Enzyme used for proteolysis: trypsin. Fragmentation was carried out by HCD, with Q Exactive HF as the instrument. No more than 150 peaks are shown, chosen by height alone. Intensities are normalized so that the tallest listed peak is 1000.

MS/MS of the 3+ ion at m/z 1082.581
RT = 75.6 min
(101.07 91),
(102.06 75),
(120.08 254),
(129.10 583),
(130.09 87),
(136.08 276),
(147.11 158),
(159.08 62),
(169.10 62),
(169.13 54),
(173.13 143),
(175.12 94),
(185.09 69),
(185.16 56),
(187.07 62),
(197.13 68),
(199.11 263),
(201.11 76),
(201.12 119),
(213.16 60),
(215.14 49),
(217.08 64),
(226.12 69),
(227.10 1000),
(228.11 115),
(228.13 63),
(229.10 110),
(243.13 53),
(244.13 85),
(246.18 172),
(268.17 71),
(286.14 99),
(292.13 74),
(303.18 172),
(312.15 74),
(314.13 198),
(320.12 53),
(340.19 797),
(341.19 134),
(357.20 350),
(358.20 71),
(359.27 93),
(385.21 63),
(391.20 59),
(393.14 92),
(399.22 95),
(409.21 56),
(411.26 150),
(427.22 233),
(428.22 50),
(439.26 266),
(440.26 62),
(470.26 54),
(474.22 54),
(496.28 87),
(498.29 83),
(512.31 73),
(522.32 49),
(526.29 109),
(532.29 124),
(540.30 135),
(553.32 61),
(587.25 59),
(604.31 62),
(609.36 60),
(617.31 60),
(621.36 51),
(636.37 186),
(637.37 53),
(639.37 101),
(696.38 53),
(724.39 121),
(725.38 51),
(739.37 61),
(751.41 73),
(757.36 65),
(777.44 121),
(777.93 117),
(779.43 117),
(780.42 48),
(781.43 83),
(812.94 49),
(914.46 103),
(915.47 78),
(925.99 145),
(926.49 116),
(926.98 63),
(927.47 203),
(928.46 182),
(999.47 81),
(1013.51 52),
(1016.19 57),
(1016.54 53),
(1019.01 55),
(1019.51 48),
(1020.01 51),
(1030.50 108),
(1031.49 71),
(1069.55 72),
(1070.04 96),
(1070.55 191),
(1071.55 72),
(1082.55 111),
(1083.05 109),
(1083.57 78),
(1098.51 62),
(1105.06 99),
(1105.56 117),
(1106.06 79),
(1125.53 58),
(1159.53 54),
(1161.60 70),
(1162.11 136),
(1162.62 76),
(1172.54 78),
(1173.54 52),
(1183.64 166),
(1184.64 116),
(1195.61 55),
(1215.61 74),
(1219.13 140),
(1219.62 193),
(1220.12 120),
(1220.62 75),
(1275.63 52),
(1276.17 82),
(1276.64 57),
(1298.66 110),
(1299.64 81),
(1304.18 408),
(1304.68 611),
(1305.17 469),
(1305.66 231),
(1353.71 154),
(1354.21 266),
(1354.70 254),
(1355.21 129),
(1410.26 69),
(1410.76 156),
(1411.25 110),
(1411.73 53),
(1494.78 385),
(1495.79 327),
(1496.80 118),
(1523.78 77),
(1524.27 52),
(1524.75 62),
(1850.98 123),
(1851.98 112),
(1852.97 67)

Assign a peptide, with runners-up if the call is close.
{"LSPELVGLDLATGEPMKPVDLGVYDNYIVK": "99%"}

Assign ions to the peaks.
102.06 [Imm-E], 129.10 [y1-H2O], 130.09 [y1-NH3], 136.08 [Imm-Y], 147.11 [y1], 173.13 [a2], 201.12 [b2], 246.18 [y2], 286.14 [GLD internal], 312.15 [PVD internal], 314.13 [SPE internal], 340.19 [PEL internal], 341.19 [PEL internal M+1], 357.20 [PMK internal], 358.20 [PMK internal M+1], 359.27 [y3], 385.21 [VGLD internal], 391.20 [NYI internal], 393.14 [YDN internal], 399.22 [a4], 409.21 [b4-H2O], 427.22 [b4], 428.22 [b4 M+1], 439.26 [PELV internal], 440.26 [PELV internal M+1], 496.28 [PELVG internal], 512.31 [a5], 540.30 [b5], 553.32 [PMKPV internal], 609.36 [PELVGL internal], 621.36 [b6-H2O], 636.37 [y5], 639.37 [b6], 696.38 [b7], 751.41 [y6], 914.46 [y7], 915.47 [y7 M+1], 925.99 [y16²⁺], 926.49 [y16²⁺ M+1], 1019.01 [y18²⁺], 1019.51 [y18²⁺ M+1], 1020.01 [y18²⁺ M+2], 1069.55 [y19²⁺], 1070.04 [y19²⁺ M+1], 1070.55 [y9], 1071.55 [y9 M+1], 1105.06 [y20²⁺], 1105.56 [y20²⁺ M+1], 1106.06 [y20²⁺ M+2], 1161.60 [y21²⁺], 1162.11 [y21²⁺ M+1], 1162.62 [y21²⁺ M+2], 1183.64 [y10], 1184.64 [y10 M+1], 1219.13 [y22²⁺], 1298.66 [y11], 1304.18 [y24²⁺], 1304.68 [y24²⁺ M+1], 1305.17 [y24²⁺ M+2], 1305.66 [y24²⁺ M+3], 1353.71 [y25²⁺], 1354.21 [y25²⁺ M+1], 1354.70 [y25²⁺ M+2], 1355.21 [y25²⁺ M+3], 1410.26 [y26²⁺], 1410.76 [y26²⁺ M+1], 1411.25 [y26²⁺ M+2], 1494.78 [y13], 1495.79 [y13 M+1], 1496.80 [y13 M+2], 1850.98 [y16], 1851.98 [y16 M+1], 1852.97 [y16 M+2]